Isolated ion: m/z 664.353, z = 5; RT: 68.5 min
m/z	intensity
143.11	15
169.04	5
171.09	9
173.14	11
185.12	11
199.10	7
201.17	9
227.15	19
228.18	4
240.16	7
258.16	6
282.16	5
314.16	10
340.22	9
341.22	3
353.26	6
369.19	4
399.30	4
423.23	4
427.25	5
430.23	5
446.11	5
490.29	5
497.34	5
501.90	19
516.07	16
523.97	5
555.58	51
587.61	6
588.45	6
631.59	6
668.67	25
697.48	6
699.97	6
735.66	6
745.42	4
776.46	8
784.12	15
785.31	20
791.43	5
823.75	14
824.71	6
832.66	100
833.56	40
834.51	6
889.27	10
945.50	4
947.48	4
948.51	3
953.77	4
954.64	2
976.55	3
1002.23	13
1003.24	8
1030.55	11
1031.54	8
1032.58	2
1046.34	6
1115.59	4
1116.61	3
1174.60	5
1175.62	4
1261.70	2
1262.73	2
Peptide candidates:
- AVSLFSLNDPALSPEIPPAHSPVHSHLSLER, confident
Modifications: none | Bond coverage: 12 of 30 | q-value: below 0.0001 | Protein match: Signal-induced proliferation-associated 1-like protein 3 (Sipa1l3, G3X9J0) | Taxon: Mus musculus
Ions assigned: a2 = 143.11; b2 = 171.09; b3-H2O = 240.16; b3 = 258.16; b4-H2O = 353.26; y3-H2O = 399.30; y15+++ = 555.58; y18+++ = 668.67; y12++ = 699.97; y14++ = 784.12; y22-H2O+++ = 785.31; y15++ = 832.66; y16++ = 889.27; b9 = 947.48; b9 13C = 948.51; y17++ = 953.77; y18++ = 1002.23; b11 = 1115.59; b11 13C = 1116.61; y10 = 1174.60; y10 13C = 1175.62; y11 = 1261.70

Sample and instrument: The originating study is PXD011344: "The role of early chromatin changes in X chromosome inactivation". Species sampled: Mus musculus. Sample details: strain: TX1072 female embryonic stem cell line or derived clone; material: embryonic stem cell nuclear extract; extract: anti-FLAG immunoprecipitation, on-bead digest. Digestion of the proteins employed trypsin. Instrument used: Orbitrap Fusion. Fragmentation used: HCD. Expect fragment mass errors of up to 0.5 m/z.